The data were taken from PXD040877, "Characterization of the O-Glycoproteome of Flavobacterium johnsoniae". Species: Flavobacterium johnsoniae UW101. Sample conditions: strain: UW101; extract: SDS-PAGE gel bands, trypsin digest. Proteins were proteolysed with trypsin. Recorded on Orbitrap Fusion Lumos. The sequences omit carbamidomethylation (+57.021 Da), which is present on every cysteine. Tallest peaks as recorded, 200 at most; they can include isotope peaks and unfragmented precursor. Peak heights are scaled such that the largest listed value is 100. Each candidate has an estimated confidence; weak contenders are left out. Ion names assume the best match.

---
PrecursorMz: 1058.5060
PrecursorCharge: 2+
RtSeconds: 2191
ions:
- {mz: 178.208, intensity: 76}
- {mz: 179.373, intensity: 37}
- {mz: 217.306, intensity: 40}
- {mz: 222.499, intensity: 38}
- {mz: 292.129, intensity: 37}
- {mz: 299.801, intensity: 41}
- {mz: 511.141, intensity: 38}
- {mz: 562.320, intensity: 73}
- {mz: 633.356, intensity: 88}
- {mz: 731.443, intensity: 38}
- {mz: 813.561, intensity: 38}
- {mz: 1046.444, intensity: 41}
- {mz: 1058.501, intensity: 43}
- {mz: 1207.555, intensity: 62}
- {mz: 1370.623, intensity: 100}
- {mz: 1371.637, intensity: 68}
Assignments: 562.320 (y(6)) | 633.356 (y(7)) | 1207.555 (y(12)) | 1370.623 (y(13)) | 292.129 (b(3)) | 1058.501 (p++) | 1371.637 (y(13) isotope)
Candidate peptides: {"AYGINNIYACEDVAGTGISK": "good"}
Calculated monoisotopic mass: 2114.9943 Da
Precursor mass error: +1.5 ppm
Matched intensity: 55%
Species: Flavobacterium johnsoniae
Precursor neutral mass: 2114.997 Da